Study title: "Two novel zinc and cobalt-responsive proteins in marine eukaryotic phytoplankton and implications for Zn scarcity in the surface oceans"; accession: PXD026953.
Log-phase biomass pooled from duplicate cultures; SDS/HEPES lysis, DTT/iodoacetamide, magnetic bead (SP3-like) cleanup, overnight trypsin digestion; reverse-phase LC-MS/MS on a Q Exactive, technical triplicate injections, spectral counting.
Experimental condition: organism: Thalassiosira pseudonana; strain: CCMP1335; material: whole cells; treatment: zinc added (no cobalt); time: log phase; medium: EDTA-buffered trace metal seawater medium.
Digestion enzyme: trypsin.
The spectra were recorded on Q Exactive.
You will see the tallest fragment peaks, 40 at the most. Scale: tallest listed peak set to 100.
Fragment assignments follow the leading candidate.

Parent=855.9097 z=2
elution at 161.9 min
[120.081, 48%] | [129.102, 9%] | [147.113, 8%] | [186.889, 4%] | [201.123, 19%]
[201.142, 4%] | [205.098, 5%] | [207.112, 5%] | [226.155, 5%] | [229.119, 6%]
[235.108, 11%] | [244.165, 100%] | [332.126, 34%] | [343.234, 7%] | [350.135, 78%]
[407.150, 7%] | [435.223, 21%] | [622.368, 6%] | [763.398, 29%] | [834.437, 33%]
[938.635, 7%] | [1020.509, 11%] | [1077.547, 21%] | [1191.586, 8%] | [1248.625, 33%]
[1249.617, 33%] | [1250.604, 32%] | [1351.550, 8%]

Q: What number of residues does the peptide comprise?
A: Number of residues: 16.

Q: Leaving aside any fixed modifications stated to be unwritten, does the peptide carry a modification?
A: No, there is none to report.

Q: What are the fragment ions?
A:
147.113 y1+
244.165 y2+
343.234 y3+
763.398 y7+
834.437 y8+
1020.509 y9+
1191.586 y11+
235.108 b2+
350.135 b3+
129.102 y1-H2O+
226.155 y2-H2O+
332.126 b3-H2O+
1351.550 b13-NH3+
207.112 a2+
201.123 internal DI-CO
229.119 internal DI
120.081 imm F

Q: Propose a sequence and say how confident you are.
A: FSDIGNGWAGSFEVPK, probability 0.99

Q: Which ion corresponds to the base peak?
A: m/z 244.165 is identified as y2+, representing the last 2 residues (PK), charge 1+.